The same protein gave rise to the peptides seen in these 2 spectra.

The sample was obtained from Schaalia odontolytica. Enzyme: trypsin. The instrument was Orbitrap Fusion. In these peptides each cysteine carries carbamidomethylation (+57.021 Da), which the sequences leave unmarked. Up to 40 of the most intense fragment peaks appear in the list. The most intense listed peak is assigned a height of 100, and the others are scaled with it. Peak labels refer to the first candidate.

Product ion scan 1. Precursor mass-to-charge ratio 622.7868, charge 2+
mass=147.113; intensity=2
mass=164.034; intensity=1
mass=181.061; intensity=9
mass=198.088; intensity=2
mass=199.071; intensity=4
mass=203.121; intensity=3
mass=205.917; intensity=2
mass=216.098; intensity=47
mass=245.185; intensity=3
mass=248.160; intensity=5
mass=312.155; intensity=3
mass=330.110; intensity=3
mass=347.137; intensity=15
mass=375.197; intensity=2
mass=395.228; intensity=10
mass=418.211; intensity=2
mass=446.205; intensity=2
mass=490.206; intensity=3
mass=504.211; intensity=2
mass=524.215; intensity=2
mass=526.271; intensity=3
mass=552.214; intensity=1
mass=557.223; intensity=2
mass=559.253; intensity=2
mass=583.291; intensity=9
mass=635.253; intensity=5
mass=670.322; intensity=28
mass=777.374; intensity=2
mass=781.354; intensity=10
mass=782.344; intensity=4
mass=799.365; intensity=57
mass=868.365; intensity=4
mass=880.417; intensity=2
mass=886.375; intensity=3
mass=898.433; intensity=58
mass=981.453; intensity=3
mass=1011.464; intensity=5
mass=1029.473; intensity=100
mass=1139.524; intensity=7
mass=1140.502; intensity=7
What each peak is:
| m/z | ion |
|---|---|
| 147.11 | y1 +K |
| 248.16 | y2 +T |
| 395.23 | y3 +F |
| 526.27 | y4 +M |
| 583.29 | y5 +G |
| 670.32 | y6 +S |
| 799.37 | y7 +E |
| 898.43 | y8 +V |
| 1029.47 | y9 +M |
| 216.10 | b2 +SQ |
| 347.14 | b3 +M |
| 446.21 | b4 +V |
| 781.35 | y7-H2O |
| 782.34 | y7-NH3 |
| 880.42 | y8-H2O |
| 1011.46 | y9-H2O |
| 1139.52 | y10-H2O |
| 1140.50 | y10-NH3 |
| 198.09 | b2-H2O |
| 199.07 | b2-NH3 |
| 330.11 | b3-NH3 |
| 418.21 | a4 |
Proposed peptides:
1. SQMVESGMFTK (confidence 99%)

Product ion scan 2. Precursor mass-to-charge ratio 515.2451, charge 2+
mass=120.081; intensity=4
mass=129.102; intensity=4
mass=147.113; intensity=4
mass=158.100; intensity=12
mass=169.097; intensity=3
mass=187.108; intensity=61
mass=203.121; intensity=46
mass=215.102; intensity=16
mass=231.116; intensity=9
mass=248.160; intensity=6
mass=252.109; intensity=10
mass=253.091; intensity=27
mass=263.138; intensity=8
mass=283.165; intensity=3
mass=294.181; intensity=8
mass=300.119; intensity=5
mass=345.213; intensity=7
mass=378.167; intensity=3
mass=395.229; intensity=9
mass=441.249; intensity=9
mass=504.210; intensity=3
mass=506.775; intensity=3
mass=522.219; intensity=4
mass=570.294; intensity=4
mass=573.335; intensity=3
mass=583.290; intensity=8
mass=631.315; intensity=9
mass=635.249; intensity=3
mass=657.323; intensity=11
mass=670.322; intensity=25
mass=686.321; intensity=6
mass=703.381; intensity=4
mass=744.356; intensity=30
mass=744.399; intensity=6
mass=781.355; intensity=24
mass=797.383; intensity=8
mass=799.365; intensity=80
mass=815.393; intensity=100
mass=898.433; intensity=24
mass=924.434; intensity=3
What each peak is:
| m/z | ion |
|---|---|
| 147.11 | y1 +K |
| 248.16 | y2 +T |
| 395.23 | y3 +F |
| 583.29 | y5 +GM |
| 670.32 | y6 +S |
| 799.37 | y7 +E |
| 898.43 | y8 +V |
| 231.12 | b2 +MV |
| 504.21 | b5 +ESG |
| 635.25 | b6 +M |
| 129.10 | y1-H2O |
| 781.36 | y7-H2O |
| 203.12 | a2 |
| 120.08 | F immonium |
Proposed peptides:
1. MVESGMFTK (confidence 90%)

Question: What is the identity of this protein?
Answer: Phosphoenolpyruvate carboxykinase [GTP] (pckG, A0A0V8RYG4).

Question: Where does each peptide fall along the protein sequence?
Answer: SQMVESGMFTK (51-61), MVESGMFTK (53-61).

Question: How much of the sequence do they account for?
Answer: 11 out of 612 residues (2%).